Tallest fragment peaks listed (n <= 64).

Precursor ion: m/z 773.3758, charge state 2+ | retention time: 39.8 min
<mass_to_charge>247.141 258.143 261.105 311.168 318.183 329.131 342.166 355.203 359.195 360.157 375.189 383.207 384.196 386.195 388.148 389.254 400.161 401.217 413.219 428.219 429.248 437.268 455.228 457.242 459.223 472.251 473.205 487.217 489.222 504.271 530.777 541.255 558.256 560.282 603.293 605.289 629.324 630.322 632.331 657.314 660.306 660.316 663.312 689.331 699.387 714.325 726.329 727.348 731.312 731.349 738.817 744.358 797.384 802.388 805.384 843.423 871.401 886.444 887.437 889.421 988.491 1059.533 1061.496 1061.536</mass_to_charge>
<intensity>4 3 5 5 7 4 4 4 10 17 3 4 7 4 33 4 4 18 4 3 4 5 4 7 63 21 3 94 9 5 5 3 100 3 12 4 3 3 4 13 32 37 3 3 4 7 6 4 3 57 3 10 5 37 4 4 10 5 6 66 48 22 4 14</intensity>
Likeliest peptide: [-17.0265]-QEFVAVSAAGMAPER [very strong]
PTMs: cyclisation to pyroglutamate on the N-terminus
Molecular formula: C67H104N18O22S
Calculated monoisotopic mass: 1544.7293 Da
Mass error: +5.0 ppm
Explained intensity: 76%
Backbone bonds with an ion: 10 of 14
Species: Caulobacter vibrioides
Neutral mass: 1544.737 Da
Order taken from the database: Q1-F3, P13-R15
Peak identities: 401.217 [y3], 472.251 [y4], 603.293 [y5], 660.316 [y6], 731.349 [y7], 802.388 [y8], 889.421 [y9], 988.491 [y10], 1059.533 [y11], 388.148 [b3], 487.217 [b4], 558.256 [b5], 657.314 [b6], 744.358 [b7], 886.444 [b9], 383.207 [y3-H2O], 455.228 [y4-NH3], 714.325 [y7-NH3], 871.401 [y9-H2O], 797.384 [b8-H2O], 360.157 [a3], 459.223 [a4], 258.143 [int AVS], 318.183 [int FVA]

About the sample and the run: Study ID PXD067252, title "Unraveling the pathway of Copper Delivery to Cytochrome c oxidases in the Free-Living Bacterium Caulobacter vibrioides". The sample analysed here came from Caulobacter vibrioides NA1000. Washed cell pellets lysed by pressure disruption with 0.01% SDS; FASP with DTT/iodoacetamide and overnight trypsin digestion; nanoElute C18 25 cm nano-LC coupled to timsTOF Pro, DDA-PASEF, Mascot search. Sample details: strain: NA1000; material: whole cells. Digestion enzyme: trypsin. Measured on timsTOF Pro.